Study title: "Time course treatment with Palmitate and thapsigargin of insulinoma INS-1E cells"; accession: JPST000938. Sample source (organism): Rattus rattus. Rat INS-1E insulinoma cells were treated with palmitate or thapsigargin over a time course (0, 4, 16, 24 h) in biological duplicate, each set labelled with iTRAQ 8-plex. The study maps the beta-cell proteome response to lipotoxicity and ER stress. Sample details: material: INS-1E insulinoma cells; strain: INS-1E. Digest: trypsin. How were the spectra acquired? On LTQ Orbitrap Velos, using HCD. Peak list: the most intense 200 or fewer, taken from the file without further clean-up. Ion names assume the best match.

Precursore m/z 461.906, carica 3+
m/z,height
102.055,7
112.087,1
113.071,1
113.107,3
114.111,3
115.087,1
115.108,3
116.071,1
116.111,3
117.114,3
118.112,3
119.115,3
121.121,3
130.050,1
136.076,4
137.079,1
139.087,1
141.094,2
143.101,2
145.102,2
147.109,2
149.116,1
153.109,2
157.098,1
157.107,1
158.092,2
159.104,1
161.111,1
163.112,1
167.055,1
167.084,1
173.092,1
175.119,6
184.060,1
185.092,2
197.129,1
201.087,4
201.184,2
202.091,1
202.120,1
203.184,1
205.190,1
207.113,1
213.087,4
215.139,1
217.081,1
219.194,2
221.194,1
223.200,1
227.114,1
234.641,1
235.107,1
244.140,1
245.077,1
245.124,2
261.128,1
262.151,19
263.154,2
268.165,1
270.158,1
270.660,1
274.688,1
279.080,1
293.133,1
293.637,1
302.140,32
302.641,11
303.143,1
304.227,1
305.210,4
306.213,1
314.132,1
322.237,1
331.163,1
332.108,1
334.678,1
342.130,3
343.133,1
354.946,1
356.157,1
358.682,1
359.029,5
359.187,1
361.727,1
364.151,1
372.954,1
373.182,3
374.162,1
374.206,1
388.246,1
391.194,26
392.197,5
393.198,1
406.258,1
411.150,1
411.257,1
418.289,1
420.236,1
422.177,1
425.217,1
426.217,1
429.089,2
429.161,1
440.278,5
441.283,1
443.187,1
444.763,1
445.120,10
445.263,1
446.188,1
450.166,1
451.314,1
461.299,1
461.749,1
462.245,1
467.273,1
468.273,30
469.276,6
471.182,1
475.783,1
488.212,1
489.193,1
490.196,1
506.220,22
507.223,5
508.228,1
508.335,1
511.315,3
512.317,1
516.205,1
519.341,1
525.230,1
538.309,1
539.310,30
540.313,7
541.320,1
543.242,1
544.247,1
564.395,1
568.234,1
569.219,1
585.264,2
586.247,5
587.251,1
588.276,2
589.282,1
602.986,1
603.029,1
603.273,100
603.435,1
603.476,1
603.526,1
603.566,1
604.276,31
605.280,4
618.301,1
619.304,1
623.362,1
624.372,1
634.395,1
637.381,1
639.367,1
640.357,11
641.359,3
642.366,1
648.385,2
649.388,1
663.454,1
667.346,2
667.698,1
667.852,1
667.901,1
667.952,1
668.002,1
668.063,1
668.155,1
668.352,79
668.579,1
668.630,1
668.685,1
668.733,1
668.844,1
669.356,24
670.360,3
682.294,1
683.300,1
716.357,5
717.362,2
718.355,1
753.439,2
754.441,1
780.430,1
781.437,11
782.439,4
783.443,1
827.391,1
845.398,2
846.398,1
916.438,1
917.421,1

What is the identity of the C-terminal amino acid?
R = arginine.

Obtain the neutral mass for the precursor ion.
1382.696 Da, which is the difference m/z − 1.00728 multiplied by 3.

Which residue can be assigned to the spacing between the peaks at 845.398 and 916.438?
The difference is 71.040, which corresponds to alanine (A), residue mass 71.037.

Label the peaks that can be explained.
102.055 -> immonium E | 112.087 -> immonium R-NH3 | 113.107 -> reporter | 114.111 -> reporter | 115.108 -> reporter | 116.111 -> reporter | 117.114 -> reporter | 118.112 -> reporter | 119.115 -> reporter | 121.121 -> reporter | 136.076 -> immonium Y | 137.079 -> immonium Y isotope | 157.107 -> y1-H2O | 158.092 -> y1-NH3 | 173.092 -> internal-AE-CO | 175.119 -> y1 | 185.092 -> internal-PD-CO | 201.087 -> internal-AE | 202.091 -> internal-AE isotope | 213.087 -> internal-PD | 217.081 -> internal-ES | 244.140 -> y2-H2O | 245.077 -> internal-DE | 245.124 -> y2-NH3 | 262.151 -> y2 | 263.154 -> y2 isotope | 293.133 -> y5-H2O^2 | 293.637 -> y5-H2O^2 isotope | 302.140 -> y5^2 | 302.641 -> y5^2 isotope | 303.143 -> y5^2 2nd isotope | 305.210 -> whole tag | 306.213 -> whole tag isotope | 332.108 -> internal-DES | 342.130 -> internal-PDE | 343.133 -> internal-PDE isotope | 358.682 -> y6^2 | 359.187 -> y6^2 isotope | 373.182 -> y3-H2O | 391.194 -> y3 | 392.197 -> y3 isotope | 393.198 -> y3 2nd isotope | 429.161 -> internal-PDES | 440.278 -> a1 | 441.283 -> a1 isotope | 468.273 -> b1 | 469.276 -> b1 isotope | 488.212 -> y4-H2O | 489.193 -> y4-NH3 | 490.196 -> y4-NH3 isotope | 506.220 -> y4 | 507.223 -> y4 isotope | 508.228 -> y4 2nd isotope | 511.315 -> a2 | 512.317 -> a2 isotope | 539.310 -> b2 | 540.313 -> b2 isotope | 541.320 -> b2 2nd isotope | 585.264 -> y5-H2O | 586.247 -> y5-NH3 | 587.251 -> y5-NH3 isotope | 603.273 -> y5 | 640.357 -> a3 | 641.359 -> a3 isotope | 642.366 -> a3 2nd isotope | 668.352 -> b3 | 716.357 -> y6 | 717.362 -> y6 isotope | 718.355 -> y6 2nd isotope | 753.439 -> a4 | 754.441 -> a4 isotope | 781.437 -> b4 | 782.439 -> b4 isotope | 783.443 -> b4 2nd isotope | 827.391 -> y7-H2O | 845.398 -> y7 | 846.398 -> y7 isotope | 916.438 -> y8

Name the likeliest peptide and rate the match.
- [iTRAQ8plex]-YAEIPDESR 99%

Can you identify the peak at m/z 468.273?
The ion b1 accounts for m/z 468.273: the first residue (Y), charge 1+.